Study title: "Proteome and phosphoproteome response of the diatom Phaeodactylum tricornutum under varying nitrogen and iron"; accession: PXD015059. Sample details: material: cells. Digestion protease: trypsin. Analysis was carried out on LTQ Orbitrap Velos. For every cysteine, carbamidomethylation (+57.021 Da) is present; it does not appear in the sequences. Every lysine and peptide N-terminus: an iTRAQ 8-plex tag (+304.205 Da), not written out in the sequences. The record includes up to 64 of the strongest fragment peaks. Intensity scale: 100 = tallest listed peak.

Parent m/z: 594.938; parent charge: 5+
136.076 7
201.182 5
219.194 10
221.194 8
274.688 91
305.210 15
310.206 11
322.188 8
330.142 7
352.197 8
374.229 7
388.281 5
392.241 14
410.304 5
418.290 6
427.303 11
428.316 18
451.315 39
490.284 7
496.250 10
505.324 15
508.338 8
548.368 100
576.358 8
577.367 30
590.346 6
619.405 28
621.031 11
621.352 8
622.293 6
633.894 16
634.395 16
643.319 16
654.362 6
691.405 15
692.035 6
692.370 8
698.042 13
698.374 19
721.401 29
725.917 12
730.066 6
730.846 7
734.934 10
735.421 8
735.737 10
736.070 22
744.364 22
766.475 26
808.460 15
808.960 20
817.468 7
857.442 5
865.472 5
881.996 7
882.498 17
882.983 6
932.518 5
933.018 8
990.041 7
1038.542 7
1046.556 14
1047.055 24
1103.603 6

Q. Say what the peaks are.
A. y_1 451.32; y_2 548.37; y_2 2+ 274.69; y_3 619.41; y_3 2+ 310.21; y_4 766.48; b_1 392.24; b_2 505.32; b_4 721.40; b_6 2+ 633.89; b_7 2+ 691.41; b_8 2+ 734.93; b_9 2+ 808.46; b_10 2+ 882.00; b_11 2+ 932.52; b_13 2+ 1046.56; b_8-H2O 2+ 725.92; int. TNN 330.14; intact tag 305.21; b_6 2+ isotope 634.40; b_9 2+ isotope 808.96; b_11 2+ isotope 933.02; b_13 2+ isotope 1047.06

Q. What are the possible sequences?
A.
1) SISELKDSFFTNNLFAPK, 99%

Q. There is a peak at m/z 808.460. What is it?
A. m/z: 808.460 | Ion: b_9 2+ | Description: the first 9 residues (SISELKDSF), charge 2+